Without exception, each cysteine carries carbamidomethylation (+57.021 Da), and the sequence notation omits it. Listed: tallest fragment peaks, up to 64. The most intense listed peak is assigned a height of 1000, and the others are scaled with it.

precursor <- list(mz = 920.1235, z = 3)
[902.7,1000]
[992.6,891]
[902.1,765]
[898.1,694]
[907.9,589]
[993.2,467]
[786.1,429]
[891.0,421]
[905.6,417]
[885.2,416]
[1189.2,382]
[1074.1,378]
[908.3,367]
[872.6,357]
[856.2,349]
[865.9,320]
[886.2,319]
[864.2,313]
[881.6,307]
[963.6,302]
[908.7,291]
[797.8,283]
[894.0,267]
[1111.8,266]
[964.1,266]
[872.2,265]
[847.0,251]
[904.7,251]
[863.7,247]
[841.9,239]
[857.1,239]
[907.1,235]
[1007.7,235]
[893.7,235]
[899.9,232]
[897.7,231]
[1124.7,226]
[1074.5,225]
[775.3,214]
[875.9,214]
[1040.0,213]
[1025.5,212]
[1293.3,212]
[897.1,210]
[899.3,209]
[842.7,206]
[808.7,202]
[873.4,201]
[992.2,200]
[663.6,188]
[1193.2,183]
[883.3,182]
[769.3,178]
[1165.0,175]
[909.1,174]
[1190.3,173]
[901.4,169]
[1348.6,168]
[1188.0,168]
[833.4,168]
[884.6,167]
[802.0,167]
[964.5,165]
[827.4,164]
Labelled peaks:
y15^2	865.9
y17^2	964.1
y18^2	992.6
y19^2	1074.1
y20^2	1124.7
y21^2	1189.2
b6	775.3
Peptide: AYFETYGPVSDAVIMIDQTTQRPR (confidence 90%)
Modifications: none
Molecular formula: C122H188N32O39S
Monoisotopic mass: 2757.3432 Da
Error: +2.0 ppm
Backbone bonds with an ion: 6 of 23
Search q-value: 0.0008
Order not fixed by the main ion series: A1-F3, P8-V9, S10-R24

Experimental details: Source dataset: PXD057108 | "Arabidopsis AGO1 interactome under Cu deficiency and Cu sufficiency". The sample was prepared from Arabidopsis thaliana. Seedlings grown 12 days on Cu-sufficient or Cu-deficient plates; TST-AGO1 complexes purified on Strep-Tactin XT; short SDS-PAGE, in-gel trypsin digestion, C18 desalting; nanoLC C18 60 min gradient, Orbitrap Fusion positive DDA Top50 with CID ion-trap MS/MS. The sample: strain: Col-0; material: seedlings; time: 12 days growth; extract: Strep-Tactin affinity purification of TST-AGO1 complexes. Digestion was done with trypsin. Instrument used: Orbitrap Fusion. Fragmentation used: CID. Fragments were measured at unit resolution, so match them within 0.5 m/z.